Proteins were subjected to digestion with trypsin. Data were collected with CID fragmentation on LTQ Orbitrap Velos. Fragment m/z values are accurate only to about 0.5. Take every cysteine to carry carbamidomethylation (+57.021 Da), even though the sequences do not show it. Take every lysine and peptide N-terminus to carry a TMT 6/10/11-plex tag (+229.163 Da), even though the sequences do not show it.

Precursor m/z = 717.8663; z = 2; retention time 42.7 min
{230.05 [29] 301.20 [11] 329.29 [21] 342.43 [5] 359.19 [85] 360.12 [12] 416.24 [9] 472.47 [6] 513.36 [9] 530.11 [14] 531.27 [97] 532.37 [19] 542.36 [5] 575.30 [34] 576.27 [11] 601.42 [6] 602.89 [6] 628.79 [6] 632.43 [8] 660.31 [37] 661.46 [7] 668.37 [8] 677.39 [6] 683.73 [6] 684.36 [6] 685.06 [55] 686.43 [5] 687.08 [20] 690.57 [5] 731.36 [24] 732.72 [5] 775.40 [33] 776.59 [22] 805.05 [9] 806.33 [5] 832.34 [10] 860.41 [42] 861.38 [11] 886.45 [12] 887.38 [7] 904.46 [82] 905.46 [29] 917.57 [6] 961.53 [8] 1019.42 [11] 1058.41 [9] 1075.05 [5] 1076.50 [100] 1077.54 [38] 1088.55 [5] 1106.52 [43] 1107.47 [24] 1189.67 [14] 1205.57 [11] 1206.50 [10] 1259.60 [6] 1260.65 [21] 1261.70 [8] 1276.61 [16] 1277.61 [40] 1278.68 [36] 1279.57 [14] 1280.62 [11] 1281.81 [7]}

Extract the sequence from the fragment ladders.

The precursor, m/z 717.8663 with charge state 2+, has neutral mass 1433.718 Da.

y ions: C-terminus first, starting mass water plus a proton (19.018):
y(n) 359.19: +340.17 = a gap, left open
y(n) 575.30: +216.11 = a gap that may be D + T, or E + S (this step gives no order)
y(n) 775.40: +200.10 = a gap that may be A + E, or L/I + S, or T + V (this step gives no order)
y(n) 904.46: +129.06 = E
y(n) 1019.42: +114.96 = D
y(n) 1106.52: +87.10 = S
Taking the last y ion from MH+ leaves 328.21 = V with the terminal +229.16

b ladder, read from the N-terminal end, beginning with a proton (1.007):
b1 329.29: +328.28 = V with the terminal +229.16
b2 416.24: +86.95 = S
b3 531.27: +115.03 = D
b4 660.31: +129.04 = E
b5 731.36: +71.05 = A
b6 860.41: +129.05 = E
b7 961.53: +101.12 = T
b8 1076.50: +114.97 = D
b9 1189.67: +113.17 = L/I
b10 1260.65: +70.98 = A
Gap between the last b ion and the whole peptide (MH+, less water): 156.06 = R

The peptide in the match is VSDEAETDLAR, at 1433.720 Da by calculation. The mass differences alone cannot distinguish L from I.

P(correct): 99%
Peak identities: 301.20 = a1+, 329.29 = b1+, 359.19 = y3+, 360.12 = y3+ 13C, 416.24 = b2+, 513.36 = b3-H2O+, 531.27 = b3+, 532.37 = b3+ 13C, 575.30 = y5+, 576.27 = y5+ 13C, 632.43 = a4+, 660.31 = b4+, 661.46 = b4+ 13C, 686.43 = y6-H2O+, 731.36 = b5+, 775.40 = y7+, 776.59 = y7+ 13C, 860.41 = b6+, 861.38 = b6+ 13C, 886.45 = y8-H2O+, 904.46 = y8+, 905.46 = y8+ 13C, 961.53 = b7+, 1019.42 = y9+, 1058.41 = b8-H2O+, 1076.50 = b8+, 1077.54 = b8+ 13C, 1088.55 = y10-H2O+, 1106.52 = y10+, 1107.47 = y10+ 13C, 1189.67 = b9+, 1260.65 = b10+, 1261.70 = b10+ 13C